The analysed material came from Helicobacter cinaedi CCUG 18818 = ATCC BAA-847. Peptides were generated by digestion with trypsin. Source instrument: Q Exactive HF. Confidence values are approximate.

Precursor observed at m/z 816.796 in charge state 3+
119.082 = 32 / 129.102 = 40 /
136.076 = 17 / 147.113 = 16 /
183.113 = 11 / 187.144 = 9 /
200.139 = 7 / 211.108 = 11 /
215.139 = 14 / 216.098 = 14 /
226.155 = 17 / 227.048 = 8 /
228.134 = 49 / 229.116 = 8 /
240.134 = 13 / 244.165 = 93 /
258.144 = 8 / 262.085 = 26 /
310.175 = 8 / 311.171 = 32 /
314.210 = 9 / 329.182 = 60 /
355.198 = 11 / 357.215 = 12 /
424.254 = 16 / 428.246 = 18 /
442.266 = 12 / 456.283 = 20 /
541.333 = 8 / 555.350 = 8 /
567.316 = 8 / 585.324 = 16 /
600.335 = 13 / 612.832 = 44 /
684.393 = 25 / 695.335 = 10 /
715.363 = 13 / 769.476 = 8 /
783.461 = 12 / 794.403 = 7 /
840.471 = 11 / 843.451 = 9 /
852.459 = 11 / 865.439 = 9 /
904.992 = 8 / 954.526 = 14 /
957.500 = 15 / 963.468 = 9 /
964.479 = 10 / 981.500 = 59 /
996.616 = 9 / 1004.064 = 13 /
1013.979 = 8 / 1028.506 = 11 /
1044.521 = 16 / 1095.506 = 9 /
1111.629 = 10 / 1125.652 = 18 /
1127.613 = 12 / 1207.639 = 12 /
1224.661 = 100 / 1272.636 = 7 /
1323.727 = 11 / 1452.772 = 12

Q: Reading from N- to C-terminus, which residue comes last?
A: Lysine, K.

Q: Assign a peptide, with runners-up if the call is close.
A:
#1 INTLVVEKVEVPGLNKDNLEPK (99%)

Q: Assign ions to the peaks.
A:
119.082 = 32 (unknown) / 129.102 = 40 (y1-H2O) /
136.076 = 17 (unknown) / 147.113 = 16 (y1) /
183.113 = 11 (unknown) / 187.144 = 9 (int TL-CO) /
200.139 = 7 (a2) / 211.108 = 11 (b2-NH3) /
215.139 = 14 (int TL) / 216.098 = 14 (int NT) /
226.155 = 17 (y2-H2O) / 227.048 = 8 (unknown) /
228.134 = 49 (b2) / 229.116 = 8 (unknown) /
240.134 = 13 (int EK-H2O) / 244.165 = 93 (y2) /
258.144 = 8 (int EK) / 262.085 = 26 (unknown) /
310.175 = 8 (unknown) / 311.171 = 32 (b3-H2O) /
314.210 = 9 (int TLV) / 329.182 = 60 (b3) /
355.198 = 11 (y3-H2O) / 357.215 = 12 (int VEK) /
424.254 = 16 (b4-H2O) / 428.246 = 18 (unknown) /
442.266 = 12 (b4) / 456.283 = 20 (int VVEK) /
541.333 = 8 (b5) / 555.350 = 8 (unknown) /
567.316 = 8 (unknown) / 585.324 = 16 (unknown) /
600.335 = 13 (y5) / 612.832 = 44 (y11++) /
684.393 = 25 (unknown) / 695.335 = 10 (unknown) /
715.363 = 13 (y6) / 769.476 = 8 (unknown) /
783.461 = 12 (unknown) / 794.403 = 7 (unknown) /
840.471 = 11 (y15++) / 843.451 = 9 (y7) /
852.459 = 11 (unknown) / 865.439 = 9 (unknown) /
904.992 = 8 (y16++) / 954.526 = 14 (y17++) /
957.500 = 15 (y8) / 963.468 = 9 (unknown) /
964.479 = 10 (unknown) / 981.500 = 59 (unknown) /
996.616 = 9 (b9) / 1004.064 = 13 (y18++) /
1013.979 = 8 (unknown) / 1028.506 = 11 (unknown) /
1044.521 = 16 (unknown) / 1095.506 = 9 (unknown) /
1111.629 = 10 (unknown) / 1125.652 = 18 (b10) /
1127.613 = 12 (y10) / 1207.639 = 12 (y11-NH3) /
1224.661 = 100 (y11) / 1272.636 = 7 (unknown) /
1323.727 = 11 (y12) / 1452.772 = 12 (y13)
Apparently also in the isolation window: TC[Carbamidomethyl]YTADATGHTMLYAVANEAYK, charge 3, m/z 817.70; its peaks: b2 262.085 | y2 310.175 | y6 695.335 | y7 794.403 | y8 865.439 | y9 1028.506 | y11 1272.636